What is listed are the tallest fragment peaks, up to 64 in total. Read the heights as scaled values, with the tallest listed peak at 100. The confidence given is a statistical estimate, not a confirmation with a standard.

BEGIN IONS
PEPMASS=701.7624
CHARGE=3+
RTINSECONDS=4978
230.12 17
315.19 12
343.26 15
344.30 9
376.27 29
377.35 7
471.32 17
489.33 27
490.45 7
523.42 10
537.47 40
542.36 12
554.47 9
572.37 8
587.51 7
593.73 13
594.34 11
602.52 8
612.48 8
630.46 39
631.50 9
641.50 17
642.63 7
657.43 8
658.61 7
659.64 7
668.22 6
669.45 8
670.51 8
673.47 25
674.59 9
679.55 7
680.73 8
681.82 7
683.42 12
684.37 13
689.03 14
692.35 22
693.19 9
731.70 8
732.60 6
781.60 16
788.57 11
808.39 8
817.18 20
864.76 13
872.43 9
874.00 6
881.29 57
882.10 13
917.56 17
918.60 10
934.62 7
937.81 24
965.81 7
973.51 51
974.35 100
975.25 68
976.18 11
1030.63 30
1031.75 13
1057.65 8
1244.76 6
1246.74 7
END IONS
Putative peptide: (tmt)-IQAVFERPYAPLLK(tmt) [0.99]
Calculated mass: 2102.2658 Da; Share of listed intensity explained: 38%; Species: Synechococcus elongatus
Interpreted peaks:
  376.27 y1
  489.33 y2
  602.52 y3
  1030.63 y7
  594.34 y8 2+
  781.60 y11 2+
  817.18 y12 2+
  881.29 y13 2+
  343.26 b1
  471.32 b2
  542.36 b3
  641.50 b4
  788.57 b5
  917.56 b6
  537.47 b7 2+
  864.76 b13 2+
  315.19 a1
  377.35 y1 iso1
  490.45 y2 iso1
  642.63 b4 iso1
  918.60 b6 iso1
  1031.75 y7 iso1

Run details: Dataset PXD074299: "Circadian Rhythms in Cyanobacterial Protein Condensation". The sample under study is from Synechococcus elongatus PCC 7942 = FACHB-805. Recorded for this sample: strain: PCC 7942; time: dusk; extract: insoluble pellet fraction. Digestion was done with trypsin. Acquired on Orbitrap Fusion Lumos with CID. Fragments were measured at unit resolution, so match them within 0.5 m/z.